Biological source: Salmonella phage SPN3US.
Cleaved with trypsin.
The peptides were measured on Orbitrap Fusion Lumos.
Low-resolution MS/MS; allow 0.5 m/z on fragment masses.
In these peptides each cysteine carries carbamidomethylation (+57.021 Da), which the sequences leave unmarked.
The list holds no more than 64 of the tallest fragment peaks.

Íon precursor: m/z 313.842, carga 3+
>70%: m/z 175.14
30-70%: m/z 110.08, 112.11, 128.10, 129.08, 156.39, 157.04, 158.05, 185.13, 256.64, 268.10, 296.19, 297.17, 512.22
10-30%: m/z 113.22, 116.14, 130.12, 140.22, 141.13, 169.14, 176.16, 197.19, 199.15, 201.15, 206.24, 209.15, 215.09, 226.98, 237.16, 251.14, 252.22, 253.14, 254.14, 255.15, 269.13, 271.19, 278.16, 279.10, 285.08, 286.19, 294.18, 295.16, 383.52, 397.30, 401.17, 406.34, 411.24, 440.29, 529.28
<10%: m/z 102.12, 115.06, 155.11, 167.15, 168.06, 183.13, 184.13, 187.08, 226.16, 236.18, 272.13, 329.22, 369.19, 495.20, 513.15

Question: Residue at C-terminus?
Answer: The residue is arginine (R).

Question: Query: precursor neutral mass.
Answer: Taking the proton mass 1.00728 off the m/z and then multiplying by 3 gives 938.504 Da.

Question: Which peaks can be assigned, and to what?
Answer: 175.14 -> y1 +R | 411.24 -> y3 +VH | 406.34 -> y6(2+) +RED | 285.08 -> b2 +KR | 529.28 -> b4 +ED | 157.04 -> y1-H2O or y2(2+) | 110.08 -> immonium H

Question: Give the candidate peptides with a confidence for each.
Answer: KREDVHR
Confidence: 95%
Lower-ranked matches: none close

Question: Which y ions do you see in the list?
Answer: y1, y3 and y6.